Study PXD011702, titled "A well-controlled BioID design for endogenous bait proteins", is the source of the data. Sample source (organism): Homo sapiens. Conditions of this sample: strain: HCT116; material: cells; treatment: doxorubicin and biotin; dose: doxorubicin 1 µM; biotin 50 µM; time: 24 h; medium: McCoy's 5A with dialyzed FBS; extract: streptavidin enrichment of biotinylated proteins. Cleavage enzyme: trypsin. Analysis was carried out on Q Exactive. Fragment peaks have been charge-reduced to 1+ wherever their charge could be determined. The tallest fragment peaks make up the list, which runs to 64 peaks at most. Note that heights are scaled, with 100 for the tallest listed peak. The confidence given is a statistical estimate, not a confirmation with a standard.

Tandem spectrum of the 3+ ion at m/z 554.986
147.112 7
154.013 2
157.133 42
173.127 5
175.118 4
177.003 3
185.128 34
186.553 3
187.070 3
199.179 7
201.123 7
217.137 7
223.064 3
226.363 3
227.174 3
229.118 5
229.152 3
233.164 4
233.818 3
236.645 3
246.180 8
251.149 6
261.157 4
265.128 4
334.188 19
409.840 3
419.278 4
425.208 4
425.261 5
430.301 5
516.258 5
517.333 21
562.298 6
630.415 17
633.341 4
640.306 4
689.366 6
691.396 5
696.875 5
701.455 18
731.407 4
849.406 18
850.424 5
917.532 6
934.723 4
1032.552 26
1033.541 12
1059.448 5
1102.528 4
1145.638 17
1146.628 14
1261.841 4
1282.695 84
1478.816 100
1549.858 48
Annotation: 147.11 (y1 +K) | 246.18 (y2 +V) | 430.30 (y4 +AL) | 517.33 (y5 +S) | 630.42 (y6 +I) | 701.46 (y7 +A) | 917.53 (y9 +SE) | 1032.55 (y10 +D) | 1145.64 (y11 +I) | 1282.70 (y12 +H) | 1478.82 (y14 +PV) | 1549.86 (y15 +A) | 185.13 (b2 +IA) | 229.15 (y2-NH3) | 633.34 (y12-NH3 2+) | 731.41 (y14-NH3 2+) | 157.13 (a2) | 173.13 (int IS-CO) | 201.12 (int IS) | 229.12 (int ID) | 251.15 (int HI) | 334.19 (int PVH) | 562.30 (int PVHID)
Proposed sequence: IAPVHIDSEAISALVK (99%)
PTMs: none | Intensity explained: 75% | Bonds covered: 12 of 15 | Protein: Sister chromatid cohesion protein PDS5 homolog A (PDS5A, Q29RF7) | Position in protein: 618-633 | Organism: Homo sapiens | Neutral mass: 1661.936 Da